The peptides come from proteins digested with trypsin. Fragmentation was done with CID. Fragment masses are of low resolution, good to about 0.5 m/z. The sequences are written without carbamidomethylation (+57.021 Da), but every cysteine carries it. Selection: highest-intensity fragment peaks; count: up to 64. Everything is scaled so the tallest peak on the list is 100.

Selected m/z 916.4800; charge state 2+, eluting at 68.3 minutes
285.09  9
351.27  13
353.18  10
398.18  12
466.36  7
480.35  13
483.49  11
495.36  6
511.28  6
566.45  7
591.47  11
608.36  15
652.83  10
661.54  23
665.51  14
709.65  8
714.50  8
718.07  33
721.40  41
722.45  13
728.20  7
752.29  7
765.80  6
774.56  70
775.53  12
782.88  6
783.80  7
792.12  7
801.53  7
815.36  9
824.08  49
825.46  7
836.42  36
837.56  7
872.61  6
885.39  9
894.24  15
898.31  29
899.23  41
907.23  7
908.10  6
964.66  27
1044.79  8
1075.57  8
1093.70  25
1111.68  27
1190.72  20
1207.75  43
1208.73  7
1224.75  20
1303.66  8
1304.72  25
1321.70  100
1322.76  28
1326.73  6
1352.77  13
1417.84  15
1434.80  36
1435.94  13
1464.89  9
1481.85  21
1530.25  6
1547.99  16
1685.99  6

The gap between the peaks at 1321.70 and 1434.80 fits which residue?
The difference is 113.10, which corresponds to leucine or isoleucine (L/I), residue mass 113.08.

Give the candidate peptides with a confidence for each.
GQVLINNEKDLQEGFK
Reliability: very high, 99%

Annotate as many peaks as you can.
351.27 = y3+ +GFK, 480.35 = y4+ +E, 608.36 = y5+ +Q, 721.40 = y6+ +L, 836.42 = y7+ +D, 964.66 = y8+ +K, 1093.70 = y9+ +E, 1207.75 = y10+ +N, 1321.70 = y11+ +N, 661.54 = y11++, 1434.80 = y12+ +I, 718.07 = y12++, 1547.99 = y13+ +L, 774.56 = y13++, 824.08 = y14++ +V, 398.18 = b4+, 511.28 = b5+ +I, 1111.68 = b10+, 1224.75 = b11+ +L, 1352.77 = b12+ +Q, 1481.85 = b13+ +E, 1685.99 = b15+ +GF, 1075.57 = y9-H2O+, 1190.72 = y10-NH3+, 1303.66 = y11-H2O+, 1304.72 = y11-NH3+, 1417.84 = y12-NH3+, 1464.89 = b13-NH3+, 837.56 = y7+ iso1, 1208.73 = y10+ iso1, 1322.76 = y11+ iso1, 1435.94 = y12+ iso1

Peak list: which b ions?
b4, b5, b10, b11, b12, b13 and b15.

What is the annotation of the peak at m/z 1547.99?
m/z 1547.99 is y13+: the last 13 residues (LINNEKDLQEGFK), charge 1+.

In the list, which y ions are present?
y3, y4, y5, y6, y7, y8, y9, y10, y11, y12, y13 and y14.